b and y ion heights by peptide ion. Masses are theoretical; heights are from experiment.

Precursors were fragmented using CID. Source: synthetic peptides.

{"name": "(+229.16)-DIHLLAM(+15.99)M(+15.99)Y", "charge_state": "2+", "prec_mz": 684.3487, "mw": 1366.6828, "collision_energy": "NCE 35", "peak_list": [[329.117, 130, "y2"], [345.197, 188, "b1"], [354.716, 43, "b4++"], [411.258, 29, "b5++"], [446.776, 58, "b6++"], [455.712, 29, "y7++"], [458.281, 174, "b2"], [476.152, 145, "y3"], [512.254, 29, "y8++"], [520.294, 362, "b7++"], [547.189, 116, "y4"], [593.812, 999, "b8++"], [595.340, 348, "b3"], [660.273, 87, "y5"], [708.424, 174, "b4"], [773.357, 58, "y6"], [821.508, 319, "b5"], [892.545, 232, "b6"], [910.416, 116, "y7"], [1023.500, 159, "y8"], [1039.581, 87, "b7"]]}

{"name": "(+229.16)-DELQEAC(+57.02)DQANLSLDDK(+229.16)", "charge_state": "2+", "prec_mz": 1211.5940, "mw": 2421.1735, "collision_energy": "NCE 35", "peak_list": [[345.197, 70, "b1"], [376.276, 400, "y1"], [474.240, 200, "b2"], [491.303, 450, "y2"], [587.324, 200, "b3"], [606.330, 140, "y3"], [715.382, 310, "b4"], [719.414, 90, "y4"], [789.885, 10, "y12++"], [806.446, 380, "y5"], [844.425, 549, "b5"], [854.406, 10, "y13++"], [915.462, 360, "b6"], [918.436, 20, "y14++"], [919.530, 190, "y6"], [1033.573, 290, "y7"], [1039.499, 10, "y16++"], [1075.493, 150, "b7"], [1104.610, 260, "y8"], [1190.520, 999, "b8"], [1232.668, 350, "y9"], [1318.578, 210, "b9"], [1347.695, 160, "y10"], [1389.615, 230, "b10"], [1503.658, 180, "b11"], [1507.726, 210, "y11"], [1578.763, 320, "y12"], [1616.742, 230, "b12"], [1703.774, 60, "b13"], [1707.806, 110, "y13"], [1816.859, 40, "b14"], [1835.864, 30, "y14"], [1931.885, 240, "b15"], [1948.948, 50, "y15"]]}

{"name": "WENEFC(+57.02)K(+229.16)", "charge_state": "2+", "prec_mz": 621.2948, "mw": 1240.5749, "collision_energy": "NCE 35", "peak_list": [[316.129, 200, "b2"], [376.276, 440, "y1"], [430.172, 80, "b3"], [463.734, 140, "y5++"], [528.255, 40, "y6++"], [536.306, 999, "y2"], [559.215, 230, "b4"], [683.375, 779, "y3"], [706.283, 190, "b5"], [812.417, 180, "y4"], [866.314, 90, "b6"], [926.460, 579, "y5"], [1055.503, 30, "y6"]]}

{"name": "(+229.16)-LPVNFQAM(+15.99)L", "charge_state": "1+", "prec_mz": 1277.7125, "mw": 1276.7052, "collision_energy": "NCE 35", "peak_list": [[440.307, 20, "b2"], [478.233, 20, "y4"], [539.375, 150, "b3"], [625.301, 80, "y5"], [653.418, 230, "b4"], [739.344, 40, "y6"], [800.487, 410, "b5"], [928.545, 789, "b6"], [935.466, 999, "y8"], [999.582, 899, "b7"], [1146.618, 549, "b8"]]}

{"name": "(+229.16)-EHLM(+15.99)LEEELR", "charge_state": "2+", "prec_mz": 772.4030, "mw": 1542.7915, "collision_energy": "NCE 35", "peak_list": [[288.203, 999, "y2"], [359.213, 559, "b1"], [417.246, 340, "y3"], [435.241, 50, "b5++"], [468.229, 330, "y7++"], [496.272, 450, "b2"], [499.763, 130, "b6++"], [524.771, 30, "y8++"], [546.288, 679, "y4"], [564.284, 130, "b7++"], [593.300, 180, "y9++"], [609.356, 509, "b3"], [628.805, 370, "b8++"], [675.331, 180, "y5"], [685.347, 280, "b9++"], [756.391, 500, "b4"], [788.415, 310, "y6"], [869.475, 170, "b5"], [935.450, 420, "y7"], [998.518, 509, "b6"], [1048.534, 210, "y8"], [1127.560, 280, "b7"], [1185.593, 440, "y9"], [1256.603, 639, "b8"], [1369.687, 270, "b9"]]}

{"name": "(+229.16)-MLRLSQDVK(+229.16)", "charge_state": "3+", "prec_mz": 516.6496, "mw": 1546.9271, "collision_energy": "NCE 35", "peak_list": [[315.702, 50, "b3++"], [359.718, 10, "y4++"], [361.211, 40, "b1"], [372.244, 10, "b4++"], [376.276, 230, "y1"], [415.760, 30, "b5++"], [474.295, 70, "b2"], [475.344, 549, "y2"], [479.789, 40, "b6++"], [537.302, 999, "b7++"], [586.837, 40, "b8++"], [590.371, 160, "y3"], [594.369, 70, "y8++"], [718.430, 40, "y4"], [805.462, 30, "y5"], [918.546, 40, "y6"], [1073.598, 40, "b7"], [1074.647, 20, "y7"], [1172.666, 10, "b8"]]}

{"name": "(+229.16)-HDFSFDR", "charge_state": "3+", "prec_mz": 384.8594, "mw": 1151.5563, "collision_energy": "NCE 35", "peak_list": [[175.119, 480, "y1"], [184.118, 130, "b1++"], [219.111, 50, "y3++"], [241.632, 509, "b2++"], [262.627, 90, "y4++"], [290.146, 180, "y2"], [315.166, 539, "b3++"], [336.161, 200, "y5++"], [358.682, 519, "b4++"], [367.229, 609, "b1"], [432.216, 20, "b5++"], [437.214, 649, "y3"], [482.256, 589, "b2"], [489.730, 190, "b6++"], [524.246, 999, "y4"], [629.324, 60, "b3"], [671.315, 160, "y5"], [716.357, 40, "b4"], [786.342, 20, "y6"]]}

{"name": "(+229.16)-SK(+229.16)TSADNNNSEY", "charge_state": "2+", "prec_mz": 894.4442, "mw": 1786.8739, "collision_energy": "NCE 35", "peak_list": [[512.199, 10, "y4"], [524.806, 420, "b6++"], [581.827, 70, "b7++"], [626.242, 10, "y5"], [638.849, 170, "b8++"], [674.460, 40, "b2"], [695.870, 430, "b9++"], [739.386, 320, "b10++"], [740.285, 70, "y6"], [775.508, 60, "b3"], [803.907, 999, "b11++"], [855.312, 40, "y7"], [862.540, 140, "b4"], [933.577, 50, "b5"], [1048.604, 360, "b6"], [1162.647, 60, "b7"], [1276.690, 30, "b8"]]}

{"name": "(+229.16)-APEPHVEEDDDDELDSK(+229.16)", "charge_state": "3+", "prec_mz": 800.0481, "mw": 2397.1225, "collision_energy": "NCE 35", "peak_list": [[301.207, 80, "b1"], [346.213, 10, "y4++"], [376.276, 90, "y1"], [381.211, 320, "b5++"], [398.260, 10, "b2"], [430.745, 160, "b6++"], [463.308, 460, "y2"], [495.266, 160, "b7++"], [527.303, 999, "b3"], [559.788, 260, "b8++"], [578.335, 430, "y3"], [617.301, 260, "b9++"], [624.355, 80, "b4"], [640.788, 10, "y9++"], [674.815, 300, "b10++"], [691.419, 280, "y4"], [705.310, 20, "y10++"], [732.328, 300, "b11++"], [761.414, 180, "b5"], [769.831, 30, "y11++"], [789.841, 250, "b12++"], [819.365, 30, "y12++"], [820.461, 180, "y5"], [854.363, 619, "b13++"], [860.483, 100, "b6"], [887.894, 10, "y13++"], [910.905, 450, "b14++"], [935.488, 210, "y6"], [936.421, 739, "y14++"], [968.418, 460, "b15++"], [989.525, 10, "b7"], [1011.934, 70, "b16++"], [1049.469, 50, "y16++"], [1050.515, 200, "y7"], [1165.542, 110, "y8"], [1280.569, 120, "y9"], [1348.622, 10, "b10"], [1409.612, 120, "y10"], [1538.654, 100, "y11"], [1637.723, 40, "y12"]]}

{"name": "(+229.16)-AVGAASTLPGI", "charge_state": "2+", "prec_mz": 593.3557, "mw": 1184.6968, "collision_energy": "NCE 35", "peak_list": [[286.176, 729, "y3"], [399.260, 30, "y4"], [400.276, 10, "b2"], [528.334, 30, "b4"], [686.403, 10, "b6"], [787.451, 40, "b7"], [900.535, 999, "b8"]]}

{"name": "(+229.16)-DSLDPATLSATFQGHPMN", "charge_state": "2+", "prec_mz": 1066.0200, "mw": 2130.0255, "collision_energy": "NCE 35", "peak_list": [[345.197, 100, "b1"], [361.154, 40, "y3"], [432.229, 40, "b2"], [498.213, 10, "y4"], [545.313, 60, "b3"], [555.234, 20, "y5"], [660.340, 999, "b4"], [683.293, 20, "y6"], [687.827, 10, "y13++"], [736.354, 20, "y14++"], [757.393, 30, "b5"], [793.867, 20, "y15++"], [828.430, 90, "b6"], [830.361, 60, "y7"], [850.409, 20, "y16++"], [885.947, 490, "b15++"], [893.925, 70, "y17++"], [929.478, 70, "b7"], [931.409, 60, "y8"], [934.473, 90, "b16++"], [999.993, 420, "b17++"], [1002.446, 80, "y9"], [1042.562, 110, "b8"], [1089.478, 70, "y10"], [1129.594, 70, "b9"], [1200.631, 80, "b10"], [1202.562, 50, "y11"], [1301.679, 70, "b11"], [1303.610, 30, "y12"], [1374.647, 20, "y13"], [1448.747, 50, "b12"], [1471.700, 440, "y14"], [1576.806, 100, "b13"], [1586.727, 20, "y15"], [1633.827, 130, "b14"], [1770.886, 90, "b15"], [1786.843, 60, "y17"]]}

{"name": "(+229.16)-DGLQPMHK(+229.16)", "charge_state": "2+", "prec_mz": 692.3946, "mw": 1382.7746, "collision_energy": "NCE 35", "peak_list": [[345.197, 210, "b1"], [371.218, 30, "y4++"], [376.276, 270, "y1"], [402.219, 90, "b2"], [513.335, 230, "y2"], [515.303, 290, "b3"], [520.300, 100, "y7++"], [643.361, 859, "b4"], [644.375, 270, "y3"], [740.414, 60, "b5"], [741.428, 999, "y4"], [869.486, 50, "y5"], [871.455, 140, "b6"], [982.571, 30, "y6"], [1008.513, 150, "b7"], [1039.592, 250, "y7"]]}

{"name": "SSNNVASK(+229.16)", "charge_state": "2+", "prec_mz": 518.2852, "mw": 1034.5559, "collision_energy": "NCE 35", "peak_list": [[175.071, 40, "b2"], [289.114, 10, "b3"], [376.276, 170, "y1"], [403.157, 70, "b4"], [431.253, 80, "y6++"], [463.308, 330, "y2"], [474.769, 110, "y7++"], [502.226, 639, "b5"], [534.345, 999, "y3"], [573.263, 110, "b6"], [633.413, 80, "y4"], [660.295, 40, "b7"], [747.456, 30, "y5"], [861.499, 30, "y6"]]}

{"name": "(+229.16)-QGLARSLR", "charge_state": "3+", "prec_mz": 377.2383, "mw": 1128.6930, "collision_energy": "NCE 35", "peak_list": [[175.119, 519, "y1"], [188.121, 30, "y3++"], [266.172, 30, "y4++"], [288.203, 120, "y2"], [301.690, 90, "y5++"], [358.229, 360, "b1"], [378.240, 60, "b5++"], [386.743, 130, "y7++"], [415.250, 999, "b2"], [421.756, 500, "b6++"], [478.298, 659, "b7++"], [528.334, 480, "b3"], [531.336, 10, "y4"], [599.371, 140, "b4"], [602.373, 10, "y5"], [755.473, 70, "b5"], [772.479, 20, "y7"]]}